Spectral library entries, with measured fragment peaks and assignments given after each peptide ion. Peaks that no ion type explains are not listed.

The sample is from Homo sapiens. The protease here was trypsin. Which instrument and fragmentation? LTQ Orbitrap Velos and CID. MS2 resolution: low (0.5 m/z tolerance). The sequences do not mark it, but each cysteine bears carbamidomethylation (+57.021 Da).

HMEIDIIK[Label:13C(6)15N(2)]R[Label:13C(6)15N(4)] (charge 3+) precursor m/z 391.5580
185.1	23	y1
269.1	24	b2
274.3	94	y4 2+
303.3	11	y2-H2O
313.9	22	b5 2+
321.3	83	y2
398.2	11	b3
434.4	100	y3
435.4	16	y3 13C
511.2	45	b4
547.3	24	y4
626.2	81	b5
627.2	30	b5 13C
662.4	20	y5
739.3	14	b6
Match probability: 99%

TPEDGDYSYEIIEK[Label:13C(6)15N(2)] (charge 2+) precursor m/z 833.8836
397.3	13	y3
443.2	11	b4
510.2	8	y4
597.1	11	b6-H2O
615.1	14	b6
639.4	19	y5
640.5	6	y5 13C
783.5	100	y13 2+
802.5	27	y6
889.4	49	y7
890.4	22	y7 13C
1052.5	47	y8
1053.5	24	y8 13C
1157.5	9	b10
1167.5	11	y9
1168.5	9	y9 13C
1224.5	36	y10
1225.5	24	y10 13C
1252.5	6	b11-H2O
1270.5	10	b11
1339.6	30	y11
1450.6	8	y12-H2O
1468.5	19	y12
1469.5	15	y12 13C
Match probability: 99%

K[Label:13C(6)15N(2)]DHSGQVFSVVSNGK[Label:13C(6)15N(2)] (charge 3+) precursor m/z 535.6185
380.8	36	b7 2+
413.4	40	y4
423.3	9	y8 2+
454.4	56	b8 2+
494.3	17	y5-H2O
497.9	33	b9 2+
512.4	11	y5
547.3	12	b10 2+
611.3	54	y6
612.3	9	y6 13C
643.3	9	b6-H2O
661.4	17	b6
662.4	9	b6 13C
698.4	100	y7
699.4	32	y7 13C
760.3	32	b7
761.4	14	b7 13C
845.5	26	y8
846.5	16	y8 13C
907.5	8	b8
Match probability: 99%